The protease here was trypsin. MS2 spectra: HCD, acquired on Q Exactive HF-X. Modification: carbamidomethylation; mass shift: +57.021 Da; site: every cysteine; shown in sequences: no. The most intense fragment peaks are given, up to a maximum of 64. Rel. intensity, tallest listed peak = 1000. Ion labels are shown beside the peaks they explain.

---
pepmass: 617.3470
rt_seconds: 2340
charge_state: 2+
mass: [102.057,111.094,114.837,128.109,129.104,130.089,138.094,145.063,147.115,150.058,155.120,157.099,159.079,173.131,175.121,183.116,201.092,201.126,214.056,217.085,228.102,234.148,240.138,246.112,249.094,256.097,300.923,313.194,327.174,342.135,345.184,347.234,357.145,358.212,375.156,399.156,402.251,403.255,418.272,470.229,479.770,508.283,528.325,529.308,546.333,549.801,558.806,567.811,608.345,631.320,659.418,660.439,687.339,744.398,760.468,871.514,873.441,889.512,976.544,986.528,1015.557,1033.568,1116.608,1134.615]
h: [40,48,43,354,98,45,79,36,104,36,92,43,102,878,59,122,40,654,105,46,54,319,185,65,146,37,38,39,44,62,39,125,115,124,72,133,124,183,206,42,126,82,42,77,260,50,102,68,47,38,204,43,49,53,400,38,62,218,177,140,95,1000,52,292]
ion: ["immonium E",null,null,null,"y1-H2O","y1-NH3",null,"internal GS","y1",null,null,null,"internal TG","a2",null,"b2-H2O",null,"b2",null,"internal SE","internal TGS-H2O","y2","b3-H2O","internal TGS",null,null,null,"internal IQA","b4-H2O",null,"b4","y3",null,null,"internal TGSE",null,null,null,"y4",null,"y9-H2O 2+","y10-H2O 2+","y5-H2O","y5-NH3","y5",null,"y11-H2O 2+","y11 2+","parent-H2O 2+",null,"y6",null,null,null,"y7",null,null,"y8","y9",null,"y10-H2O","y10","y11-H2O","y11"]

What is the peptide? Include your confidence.
VTGSETIQALSK (99%)
Further peaks fit a co-eluting peptide: TM(ox)IELDGTPNK, 2+, precursor 617.81. Ions: b2 249.094, y3 358.212, y7 744.398, y8 873.441, y9 986.528